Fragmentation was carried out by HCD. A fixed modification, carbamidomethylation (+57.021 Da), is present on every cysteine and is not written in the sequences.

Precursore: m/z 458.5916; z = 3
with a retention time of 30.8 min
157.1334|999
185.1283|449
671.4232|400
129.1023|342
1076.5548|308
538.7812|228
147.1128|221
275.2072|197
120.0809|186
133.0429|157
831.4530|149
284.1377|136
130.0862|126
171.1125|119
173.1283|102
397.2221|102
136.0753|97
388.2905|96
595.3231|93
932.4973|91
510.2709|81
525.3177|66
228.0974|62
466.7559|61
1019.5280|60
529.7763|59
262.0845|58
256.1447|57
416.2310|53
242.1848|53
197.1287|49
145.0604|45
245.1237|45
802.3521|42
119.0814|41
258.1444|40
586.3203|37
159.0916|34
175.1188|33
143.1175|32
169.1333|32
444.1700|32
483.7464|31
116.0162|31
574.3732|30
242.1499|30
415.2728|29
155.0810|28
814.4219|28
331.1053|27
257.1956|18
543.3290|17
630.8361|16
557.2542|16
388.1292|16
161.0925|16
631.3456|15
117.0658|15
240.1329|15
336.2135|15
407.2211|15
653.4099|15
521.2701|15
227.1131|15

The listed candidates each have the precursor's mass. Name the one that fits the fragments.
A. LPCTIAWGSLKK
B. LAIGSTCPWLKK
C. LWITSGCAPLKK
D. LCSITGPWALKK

The peptide is LAIGSTCPWLKK (B). Ion matches (b and y): 4 for A, 17 for B, 4 for C and 4 for D.

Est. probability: 99%
Ion assignments:
mz,ion
157.1334,a2
185.1283,b2
671.4232,y5
129.1023,y1-H2O
1076.5548,y9
538.7812,y9++
147.1128,y1
275.2072,y2
133.0429,imm(C(cam))
831.4530,y6
284.1377,int(PW)
130.0862,y1-NH3
171.1125,int(IG)
397.2221,int(PWL)
388.2905,y3
595.3231,y10++
932.4973,y7
510.2709,y8++
525.3177,int(PWLK)
466.7559,y7++
1019.5280,y8
529.7763,y9-H2O++
262.0845,int(TC)
256.1447,int(PW-CO)
416.2310,y6++
242.1848,int(LK)
145.0604,int(GS)
258.1444,int(IGS)
586.3203,y10-H2O++
159.0916,imm(W)
143.1175,int(IG-CO)
444.1700,int(CPW)
574.3732,y4
242.1499,int(AIG)
814.4219,y6-NH3
257.1956,y2-H2O
630.8361,y11++
557.2542,int(CPWL)
117.0658,int(GS-CO)
240.1329,int(IGS-H2O)
336.2135,y5++